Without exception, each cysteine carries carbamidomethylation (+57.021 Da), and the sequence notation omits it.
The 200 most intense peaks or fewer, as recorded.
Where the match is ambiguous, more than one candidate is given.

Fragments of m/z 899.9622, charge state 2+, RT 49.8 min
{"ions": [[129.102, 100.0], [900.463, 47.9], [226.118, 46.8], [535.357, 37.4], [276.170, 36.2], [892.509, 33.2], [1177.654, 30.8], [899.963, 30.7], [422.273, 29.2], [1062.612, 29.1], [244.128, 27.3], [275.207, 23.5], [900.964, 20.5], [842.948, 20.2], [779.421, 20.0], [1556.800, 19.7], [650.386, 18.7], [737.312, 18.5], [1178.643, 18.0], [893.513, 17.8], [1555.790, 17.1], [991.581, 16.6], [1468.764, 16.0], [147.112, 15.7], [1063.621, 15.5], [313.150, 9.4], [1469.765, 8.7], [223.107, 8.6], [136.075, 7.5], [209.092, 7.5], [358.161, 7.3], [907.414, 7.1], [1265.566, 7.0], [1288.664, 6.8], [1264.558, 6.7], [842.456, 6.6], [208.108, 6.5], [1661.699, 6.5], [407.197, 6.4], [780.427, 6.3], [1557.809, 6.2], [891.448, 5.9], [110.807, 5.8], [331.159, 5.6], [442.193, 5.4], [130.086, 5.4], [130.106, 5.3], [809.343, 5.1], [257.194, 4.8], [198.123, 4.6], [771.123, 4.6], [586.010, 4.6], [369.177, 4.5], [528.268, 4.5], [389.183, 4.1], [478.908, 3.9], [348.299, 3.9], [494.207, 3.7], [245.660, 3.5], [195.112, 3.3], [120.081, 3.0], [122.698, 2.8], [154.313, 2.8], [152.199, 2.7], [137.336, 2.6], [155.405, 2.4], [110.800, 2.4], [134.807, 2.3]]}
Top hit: DKSYQDAVLEDIFKK
Match confidence: 0.99
PTMs: none; Molecular formula: C81H127N19O27; Matched intensity: 83%; Cleavages seen: 13 of 14; Source protein: Peptidyl-prolyl cis-trans isomerase FKBP7 (FKBP7, Q9Y680); Protein positions: 186-200; Organism: Homo sapiens; Measured neutral mass: 1797.910 Da; Order not fixed by the main ion series: Y4-Q5
Peak identities: 120.081 = immonium F, 129.102 = y1-H2O, 130.086 = y1-NH3, 130.106 = y1-H2O 13C, 136.075 = immonium Y, 147.112 = y1, 226.118 = b2-H2O, 244.128 = b2, 275.207 = y2, 276.170 = int(FK), 313.150 = b3-H2O, 331.159 = b3, 358.161 = int(LED), 422.273 = y3, 535.357 = y4, 650.386 = y5, 737.312 = b6, 779.421 = y6, 780.427 = y6 13C, 842.456 = y14^2, 891.448 = p-NH3^2, 892.509 = y7, 893.513 = y7 13C, 899.963 = p^2, 900.463 = p^2 13C, 900.964 = p^2 13C2, 907.414 = b8, 991.581 = y8, 1062.612 = y9, 1063.621 = y9 13C, 1177.654 = y10, 1264.558 = b11, 1265.566 = b11 13C, 1288.664 = y11-NH3, 1468.764 = y12, 1469.765 = y12 13C, 1555.790 = y13, 1556.800 = y13 13C, 1557.809 = y13 13C2

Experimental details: The sample under study is from Homo sapiens. Digested with trypsin. Which fragmentation method? HCD.